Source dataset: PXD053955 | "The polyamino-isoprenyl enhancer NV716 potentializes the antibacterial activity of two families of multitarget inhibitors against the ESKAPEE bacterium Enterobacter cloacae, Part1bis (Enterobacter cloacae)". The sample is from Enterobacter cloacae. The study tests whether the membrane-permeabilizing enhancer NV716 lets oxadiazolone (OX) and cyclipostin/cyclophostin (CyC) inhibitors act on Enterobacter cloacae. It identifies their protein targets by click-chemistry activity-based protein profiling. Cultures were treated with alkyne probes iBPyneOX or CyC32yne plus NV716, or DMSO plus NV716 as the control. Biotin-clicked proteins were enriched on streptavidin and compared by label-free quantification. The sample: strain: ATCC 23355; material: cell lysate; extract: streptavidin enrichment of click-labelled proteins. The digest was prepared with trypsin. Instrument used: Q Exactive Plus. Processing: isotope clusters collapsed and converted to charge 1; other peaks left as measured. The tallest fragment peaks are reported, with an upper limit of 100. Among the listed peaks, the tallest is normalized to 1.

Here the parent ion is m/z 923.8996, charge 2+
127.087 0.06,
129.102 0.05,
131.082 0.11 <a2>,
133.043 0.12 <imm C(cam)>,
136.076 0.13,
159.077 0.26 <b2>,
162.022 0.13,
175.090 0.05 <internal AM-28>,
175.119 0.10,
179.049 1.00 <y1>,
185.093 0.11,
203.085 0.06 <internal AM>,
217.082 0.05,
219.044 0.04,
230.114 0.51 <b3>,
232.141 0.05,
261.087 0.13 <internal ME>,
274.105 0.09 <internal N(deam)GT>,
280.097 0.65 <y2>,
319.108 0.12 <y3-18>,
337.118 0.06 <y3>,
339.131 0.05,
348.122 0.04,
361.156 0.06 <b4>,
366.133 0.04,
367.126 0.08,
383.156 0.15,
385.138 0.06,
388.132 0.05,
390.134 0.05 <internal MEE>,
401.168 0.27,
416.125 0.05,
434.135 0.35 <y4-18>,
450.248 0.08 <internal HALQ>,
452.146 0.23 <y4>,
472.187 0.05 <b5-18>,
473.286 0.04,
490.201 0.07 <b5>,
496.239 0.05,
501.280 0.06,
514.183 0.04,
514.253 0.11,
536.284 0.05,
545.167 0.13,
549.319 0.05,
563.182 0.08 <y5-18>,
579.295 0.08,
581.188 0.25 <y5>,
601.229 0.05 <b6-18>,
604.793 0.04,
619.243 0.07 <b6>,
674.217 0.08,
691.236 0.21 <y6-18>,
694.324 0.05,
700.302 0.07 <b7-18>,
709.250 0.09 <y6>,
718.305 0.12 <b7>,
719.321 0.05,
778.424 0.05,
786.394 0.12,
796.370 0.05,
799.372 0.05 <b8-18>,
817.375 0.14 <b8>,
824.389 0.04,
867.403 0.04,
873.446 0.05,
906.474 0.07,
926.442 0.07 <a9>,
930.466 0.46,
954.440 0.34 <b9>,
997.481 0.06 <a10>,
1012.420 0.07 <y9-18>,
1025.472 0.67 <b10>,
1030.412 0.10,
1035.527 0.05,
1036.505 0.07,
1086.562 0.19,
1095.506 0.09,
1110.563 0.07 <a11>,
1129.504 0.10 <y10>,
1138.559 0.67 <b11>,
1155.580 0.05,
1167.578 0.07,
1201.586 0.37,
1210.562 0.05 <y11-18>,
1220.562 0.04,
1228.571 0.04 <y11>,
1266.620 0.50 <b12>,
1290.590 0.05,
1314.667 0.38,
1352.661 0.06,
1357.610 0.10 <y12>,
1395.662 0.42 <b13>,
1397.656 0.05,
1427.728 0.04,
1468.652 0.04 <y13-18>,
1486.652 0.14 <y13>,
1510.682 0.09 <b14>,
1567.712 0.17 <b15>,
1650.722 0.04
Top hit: SAAMEEVVHALQEN(deam)GTC(cam)
Assignment confidence: 99%
Calculated mass: 1845.7873 Da
Error: -1.4 ppm
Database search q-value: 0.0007
Protein match: UDP-N-acetylmuramoyl-tripeptide--D-alanyl-D-alanine ligase (murF, A0AA42QVY6)
Residues: 436-452
Organism: Enterobacter cloacae
Measured neutral mass: 1845.785 Da
Order not fixed by the main ion series: S1-A2